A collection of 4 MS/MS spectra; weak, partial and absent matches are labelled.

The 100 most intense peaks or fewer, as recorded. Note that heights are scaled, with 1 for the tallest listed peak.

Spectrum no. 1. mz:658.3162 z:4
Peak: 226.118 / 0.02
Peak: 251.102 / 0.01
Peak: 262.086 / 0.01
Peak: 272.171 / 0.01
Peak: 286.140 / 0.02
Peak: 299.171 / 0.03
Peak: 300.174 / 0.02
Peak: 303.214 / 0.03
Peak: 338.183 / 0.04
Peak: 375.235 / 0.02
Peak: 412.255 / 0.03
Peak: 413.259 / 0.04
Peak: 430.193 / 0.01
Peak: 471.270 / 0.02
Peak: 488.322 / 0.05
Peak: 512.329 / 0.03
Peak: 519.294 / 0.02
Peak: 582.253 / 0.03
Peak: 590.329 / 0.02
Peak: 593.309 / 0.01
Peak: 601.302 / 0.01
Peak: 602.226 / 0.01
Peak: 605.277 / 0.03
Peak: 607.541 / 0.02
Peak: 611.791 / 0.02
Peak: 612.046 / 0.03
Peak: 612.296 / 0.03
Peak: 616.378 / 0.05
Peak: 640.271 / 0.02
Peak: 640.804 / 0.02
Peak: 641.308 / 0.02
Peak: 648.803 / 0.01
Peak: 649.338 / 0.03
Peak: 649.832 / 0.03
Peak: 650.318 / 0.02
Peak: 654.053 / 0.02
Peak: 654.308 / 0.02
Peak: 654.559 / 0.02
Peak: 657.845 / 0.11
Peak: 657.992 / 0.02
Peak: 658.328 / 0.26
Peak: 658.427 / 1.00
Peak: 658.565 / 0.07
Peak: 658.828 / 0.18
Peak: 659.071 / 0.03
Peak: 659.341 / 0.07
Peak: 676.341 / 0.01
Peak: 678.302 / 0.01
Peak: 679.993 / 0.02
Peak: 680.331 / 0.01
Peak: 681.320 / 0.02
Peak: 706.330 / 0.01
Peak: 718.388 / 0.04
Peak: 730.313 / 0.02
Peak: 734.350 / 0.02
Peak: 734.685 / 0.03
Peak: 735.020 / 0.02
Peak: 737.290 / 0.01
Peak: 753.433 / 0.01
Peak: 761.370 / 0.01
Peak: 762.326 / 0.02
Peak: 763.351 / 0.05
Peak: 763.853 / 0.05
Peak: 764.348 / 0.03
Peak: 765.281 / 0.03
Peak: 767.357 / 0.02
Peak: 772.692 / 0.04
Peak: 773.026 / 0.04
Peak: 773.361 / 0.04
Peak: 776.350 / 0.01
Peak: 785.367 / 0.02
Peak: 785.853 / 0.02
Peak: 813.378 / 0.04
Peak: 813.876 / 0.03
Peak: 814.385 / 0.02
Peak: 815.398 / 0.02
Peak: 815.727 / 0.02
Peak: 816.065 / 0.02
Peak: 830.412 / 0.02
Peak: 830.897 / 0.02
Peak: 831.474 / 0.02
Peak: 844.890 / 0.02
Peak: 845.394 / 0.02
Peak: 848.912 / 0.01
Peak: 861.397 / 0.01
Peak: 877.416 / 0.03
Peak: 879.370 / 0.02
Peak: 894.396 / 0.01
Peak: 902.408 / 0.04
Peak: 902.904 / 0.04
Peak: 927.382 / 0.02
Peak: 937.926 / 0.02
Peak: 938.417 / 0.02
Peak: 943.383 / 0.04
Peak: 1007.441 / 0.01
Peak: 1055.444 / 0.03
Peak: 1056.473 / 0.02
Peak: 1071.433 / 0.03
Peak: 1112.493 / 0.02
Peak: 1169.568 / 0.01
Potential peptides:
1) ADKDYHFKVDNDENEH[Carbamidomethyl]QLSLR | 40%
2) ADKDYHFKVDNDENE[Carbamidomethyl]HQLSLR | 15%
3) ADKDYHFKVDNDE[Carbamidomethyl]NEHQLSLR | 15%
Positional isomers that this scan does not fully resolve.
Neutral mass: 2629.236 Da
Peak labels, taking the likeliest candidate:
375.235 → y_3
430.193 → b_4
488.322 → y_4
611.791 → y_19++++
612.046 → y_19++++ M+1
612.296 → y_19++++ M+2
616.378 → y_5
640.804 → y_10-NH3++
641.308 → y_10-NH3++ M+1
654.053 → p-NH3++++
654.308 → p-NH3++++ M+1
654.559 → p-NH3++++ M+2
679.993 → y_16+++
680.331 → y_16+++ M+1
706.330 → y_11++
730.313 → b_6
734.350 → y_17+++
734.685 → y_17+++ M+1
735.020 → y_17+++ M+2
772.692 → y_18+++
773.026 → y_18+++ M+1
773.361 → y_18+++ M+2
813.378 → y_13++
813.876 → y_13++ M+1
814.385 → y_13++ M+2
815.398 → y_19+++
815.727 → y_19+++ M+1
816.065 → y_19+++ M+2
877.416 → y_14++

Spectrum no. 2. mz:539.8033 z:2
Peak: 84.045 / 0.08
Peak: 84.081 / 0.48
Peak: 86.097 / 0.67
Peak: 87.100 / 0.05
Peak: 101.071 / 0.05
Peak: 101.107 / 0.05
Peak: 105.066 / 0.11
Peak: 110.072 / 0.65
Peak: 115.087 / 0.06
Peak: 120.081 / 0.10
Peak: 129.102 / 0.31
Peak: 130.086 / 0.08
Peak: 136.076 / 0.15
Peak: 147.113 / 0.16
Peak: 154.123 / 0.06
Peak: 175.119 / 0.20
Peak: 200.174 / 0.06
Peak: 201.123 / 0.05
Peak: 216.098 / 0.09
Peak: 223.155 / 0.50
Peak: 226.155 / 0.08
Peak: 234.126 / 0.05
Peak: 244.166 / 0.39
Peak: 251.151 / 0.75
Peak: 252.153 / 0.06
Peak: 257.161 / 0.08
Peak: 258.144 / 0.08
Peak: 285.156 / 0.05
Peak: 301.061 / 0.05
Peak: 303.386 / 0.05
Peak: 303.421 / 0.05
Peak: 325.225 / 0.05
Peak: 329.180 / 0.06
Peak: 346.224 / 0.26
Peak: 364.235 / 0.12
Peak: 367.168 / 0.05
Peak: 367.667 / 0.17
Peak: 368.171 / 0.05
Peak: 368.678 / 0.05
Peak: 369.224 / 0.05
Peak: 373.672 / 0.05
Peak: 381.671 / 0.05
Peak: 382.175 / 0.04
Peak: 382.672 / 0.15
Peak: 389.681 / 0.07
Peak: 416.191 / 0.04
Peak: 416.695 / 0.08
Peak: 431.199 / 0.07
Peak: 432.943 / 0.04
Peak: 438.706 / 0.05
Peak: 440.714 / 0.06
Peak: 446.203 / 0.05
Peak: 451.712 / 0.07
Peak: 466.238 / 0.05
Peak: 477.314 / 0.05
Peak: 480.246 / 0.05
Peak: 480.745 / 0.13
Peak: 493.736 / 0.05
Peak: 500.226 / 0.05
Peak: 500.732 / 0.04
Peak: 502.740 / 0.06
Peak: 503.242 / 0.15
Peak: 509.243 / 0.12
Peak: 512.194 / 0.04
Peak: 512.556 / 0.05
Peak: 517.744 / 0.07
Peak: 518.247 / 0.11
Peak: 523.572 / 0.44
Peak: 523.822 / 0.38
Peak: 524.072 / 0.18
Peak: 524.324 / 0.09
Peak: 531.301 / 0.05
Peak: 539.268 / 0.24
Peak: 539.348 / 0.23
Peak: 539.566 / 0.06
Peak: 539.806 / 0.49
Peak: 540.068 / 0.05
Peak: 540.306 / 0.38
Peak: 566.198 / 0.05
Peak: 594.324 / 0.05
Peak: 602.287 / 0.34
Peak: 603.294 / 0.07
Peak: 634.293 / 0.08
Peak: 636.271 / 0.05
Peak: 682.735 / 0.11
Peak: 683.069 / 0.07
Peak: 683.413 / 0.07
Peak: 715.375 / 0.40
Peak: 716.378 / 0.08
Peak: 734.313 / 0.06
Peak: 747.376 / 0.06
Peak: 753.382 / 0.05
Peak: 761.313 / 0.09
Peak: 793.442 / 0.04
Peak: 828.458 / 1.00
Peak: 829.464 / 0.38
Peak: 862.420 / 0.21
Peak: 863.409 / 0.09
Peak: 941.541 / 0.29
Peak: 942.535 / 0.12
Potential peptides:
1) HLLIGVSSD[Dehydrated]R | 50%
2) HLLIGVS[Dehydrated]SDR | 20%
3) HLLIGVSS[Dehydrated]DR | 20%
Positional isomers that this scan does not fully resolve.
Neutral mass: 1077.592 Da
Peak labels, taking the likeliest candidate:
86.097 → imm(L/I)
87.100 → imm(L/I) M+1
110.072 → imm(H)
175.119 → y_1
223.155 → a_2
251.151 → b_2
252.153 → b_2 M+1
346.224 → b_3-H2O
364.235 → b_3
446.203 → y_4
477.314 → b_4
539.806 → p++
540.306 → p++ M+1
602.287 → y_6
603.294 → y_6 M+1
715.375 → y_7
716.378 → y_7 M+1
828.458 → y_8
829.464 → y_8 M+1
941.541 → y_9

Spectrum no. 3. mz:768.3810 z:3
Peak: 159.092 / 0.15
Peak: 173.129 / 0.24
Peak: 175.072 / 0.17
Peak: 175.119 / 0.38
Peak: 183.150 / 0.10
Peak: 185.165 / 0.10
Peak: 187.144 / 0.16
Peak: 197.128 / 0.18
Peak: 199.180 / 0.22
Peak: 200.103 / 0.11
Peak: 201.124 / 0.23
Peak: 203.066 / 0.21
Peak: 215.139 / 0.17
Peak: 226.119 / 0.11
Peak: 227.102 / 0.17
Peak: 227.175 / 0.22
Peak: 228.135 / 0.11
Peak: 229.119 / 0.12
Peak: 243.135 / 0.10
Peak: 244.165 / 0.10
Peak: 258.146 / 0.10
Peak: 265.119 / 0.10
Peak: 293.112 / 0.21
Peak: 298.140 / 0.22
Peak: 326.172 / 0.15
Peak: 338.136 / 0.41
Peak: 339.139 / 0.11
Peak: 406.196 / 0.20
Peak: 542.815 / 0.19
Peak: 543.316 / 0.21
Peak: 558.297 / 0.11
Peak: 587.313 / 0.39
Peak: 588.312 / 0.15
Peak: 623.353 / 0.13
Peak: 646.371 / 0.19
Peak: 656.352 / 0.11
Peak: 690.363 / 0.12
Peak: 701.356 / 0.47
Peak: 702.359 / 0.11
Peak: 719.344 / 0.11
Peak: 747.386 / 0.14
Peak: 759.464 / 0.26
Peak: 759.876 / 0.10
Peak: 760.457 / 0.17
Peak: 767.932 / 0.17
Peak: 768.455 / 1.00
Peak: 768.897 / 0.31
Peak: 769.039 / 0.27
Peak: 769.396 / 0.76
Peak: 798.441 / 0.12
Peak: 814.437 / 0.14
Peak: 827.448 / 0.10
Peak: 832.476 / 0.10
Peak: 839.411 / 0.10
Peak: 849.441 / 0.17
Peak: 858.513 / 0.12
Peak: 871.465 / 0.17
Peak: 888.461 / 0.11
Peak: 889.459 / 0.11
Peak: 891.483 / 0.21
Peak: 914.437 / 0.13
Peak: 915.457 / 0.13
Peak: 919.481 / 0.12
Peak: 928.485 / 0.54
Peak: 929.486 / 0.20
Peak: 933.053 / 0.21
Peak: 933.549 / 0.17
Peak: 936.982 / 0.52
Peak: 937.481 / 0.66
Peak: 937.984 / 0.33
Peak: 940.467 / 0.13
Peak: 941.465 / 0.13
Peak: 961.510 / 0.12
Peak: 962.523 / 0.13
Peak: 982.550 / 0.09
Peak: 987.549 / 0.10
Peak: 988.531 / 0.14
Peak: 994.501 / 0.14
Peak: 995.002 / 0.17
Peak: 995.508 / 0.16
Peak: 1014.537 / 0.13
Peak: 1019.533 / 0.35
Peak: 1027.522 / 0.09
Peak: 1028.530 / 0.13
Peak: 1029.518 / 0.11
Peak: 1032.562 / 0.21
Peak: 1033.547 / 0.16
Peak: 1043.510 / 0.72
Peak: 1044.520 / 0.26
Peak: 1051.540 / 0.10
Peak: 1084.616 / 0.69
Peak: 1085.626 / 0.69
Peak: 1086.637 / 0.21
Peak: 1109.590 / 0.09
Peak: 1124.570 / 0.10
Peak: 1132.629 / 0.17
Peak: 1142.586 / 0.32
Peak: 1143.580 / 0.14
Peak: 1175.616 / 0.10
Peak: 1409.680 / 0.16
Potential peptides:
1) DSLDPSFTH[Carbamidomethyl]AMQLLTAEIEK | 25%
2) DSLDPSFTHAMQLLTAE[Carbamidomethyl]IEK | 5%
3) DSLDPSFTHAM[Carbamidomethyl]QLLTAEIEK | 5%
Positional isomers that this scan does not fully resolve.
Neutral mass: 2302.121 Da
Peak labels, taking the likeliest candidate:
175.072 → a_2
203.066 → b_2
258.146 → y_2-H2O
298.140 → b_3-H2O
690.363 → y_6
888.461 → y_15++
928.485 → y_16-NH3++
936.982 → y_16++
937.481 → y_16++ M+1
937.984 → y_16++ M+2
994.501 → y_17++
995.002 → y_17++ M+1
995.508 → y_17++ M+2
1175.616 → y_10

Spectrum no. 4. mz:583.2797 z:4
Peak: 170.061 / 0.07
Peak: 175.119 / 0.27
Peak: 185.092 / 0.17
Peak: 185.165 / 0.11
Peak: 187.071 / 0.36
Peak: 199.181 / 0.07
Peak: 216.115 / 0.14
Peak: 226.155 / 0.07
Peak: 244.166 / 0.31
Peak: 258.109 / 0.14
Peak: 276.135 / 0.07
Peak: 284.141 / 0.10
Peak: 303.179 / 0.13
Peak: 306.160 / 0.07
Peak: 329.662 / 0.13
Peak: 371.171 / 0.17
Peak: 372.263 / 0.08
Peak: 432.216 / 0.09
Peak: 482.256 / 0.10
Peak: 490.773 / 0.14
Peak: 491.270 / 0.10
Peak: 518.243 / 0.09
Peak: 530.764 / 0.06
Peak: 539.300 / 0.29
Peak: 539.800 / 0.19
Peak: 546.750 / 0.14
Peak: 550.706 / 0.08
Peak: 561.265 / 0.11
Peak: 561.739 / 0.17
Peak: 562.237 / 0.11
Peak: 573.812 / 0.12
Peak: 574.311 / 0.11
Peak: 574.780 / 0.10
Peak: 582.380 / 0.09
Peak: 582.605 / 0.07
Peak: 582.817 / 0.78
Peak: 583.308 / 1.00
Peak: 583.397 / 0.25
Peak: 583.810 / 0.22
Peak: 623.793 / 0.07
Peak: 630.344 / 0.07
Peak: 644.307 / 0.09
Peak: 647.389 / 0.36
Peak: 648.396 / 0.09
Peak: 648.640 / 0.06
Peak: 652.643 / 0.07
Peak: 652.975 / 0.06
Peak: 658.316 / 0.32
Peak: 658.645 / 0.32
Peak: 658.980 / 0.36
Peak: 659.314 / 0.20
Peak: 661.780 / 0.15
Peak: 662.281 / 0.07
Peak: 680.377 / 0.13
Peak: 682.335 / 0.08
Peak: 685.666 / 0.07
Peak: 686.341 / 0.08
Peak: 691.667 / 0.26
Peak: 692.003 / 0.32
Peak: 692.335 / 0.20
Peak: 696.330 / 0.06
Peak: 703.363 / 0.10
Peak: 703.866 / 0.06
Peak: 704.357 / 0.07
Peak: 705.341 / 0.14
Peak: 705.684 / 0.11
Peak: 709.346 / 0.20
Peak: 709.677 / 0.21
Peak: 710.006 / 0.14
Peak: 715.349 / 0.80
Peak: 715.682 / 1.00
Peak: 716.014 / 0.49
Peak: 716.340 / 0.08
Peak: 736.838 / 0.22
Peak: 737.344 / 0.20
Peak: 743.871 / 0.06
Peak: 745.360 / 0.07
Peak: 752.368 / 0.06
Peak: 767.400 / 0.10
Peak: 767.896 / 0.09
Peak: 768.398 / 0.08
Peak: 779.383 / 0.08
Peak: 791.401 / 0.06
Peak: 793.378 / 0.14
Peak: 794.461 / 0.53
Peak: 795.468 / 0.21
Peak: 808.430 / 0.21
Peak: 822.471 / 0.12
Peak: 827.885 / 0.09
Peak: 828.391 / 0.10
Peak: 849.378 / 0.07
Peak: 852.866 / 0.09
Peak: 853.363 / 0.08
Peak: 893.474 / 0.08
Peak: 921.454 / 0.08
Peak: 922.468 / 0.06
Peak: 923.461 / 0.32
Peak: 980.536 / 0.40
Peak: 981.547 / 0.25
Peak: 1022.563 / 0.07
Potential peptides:
1) GEAVLRPGLDAEPELSPEEQR with a calcium ion in place of two protons (+37.947 Da) (unlocalised) | 90%
Neutral mass: 2329.090 Da
Peak labels:
175.119 → y_1
187.071 → b_2
258.109 → b_3
303.179 → y_2
329.662 → y_5++
432.216 → y_3
561.265 → y_4
623.793 → b_12++
658.316 → y_5
659.314 → y_5 M+1
661.780 → y_11++
662.281 → y_11++ M+1
691.667 → y_18+++
692.003 → y_18+++ M+1
692.335 → y_18+++ M+2
715.349 → y_19+++
715.682 → y_19+++ M+1
716.014 → y_19+++ M+2
736.838 → b_14++
737.344 → b_14++ M+1
793.378 → b_15++
827.885 → b_16-H2O++
828.391 → b_16-NH3++
852.866 → y_15++
853.363 → y_15++ M+1

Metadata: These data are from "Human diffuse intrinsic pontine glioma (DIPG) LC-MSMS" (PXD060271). The sample material stems from Homo sapiens. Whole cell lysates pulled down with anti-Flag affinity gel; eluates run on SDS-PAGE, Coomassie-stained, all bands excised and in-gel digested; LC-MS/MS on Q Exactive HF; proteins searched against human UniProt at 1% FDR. Sample conditions: material: cells; extract: anti-Flag immunoprecipitation. The protease used was trypsin. How were the spectra acquired? On Q Exactive HF, using HCD.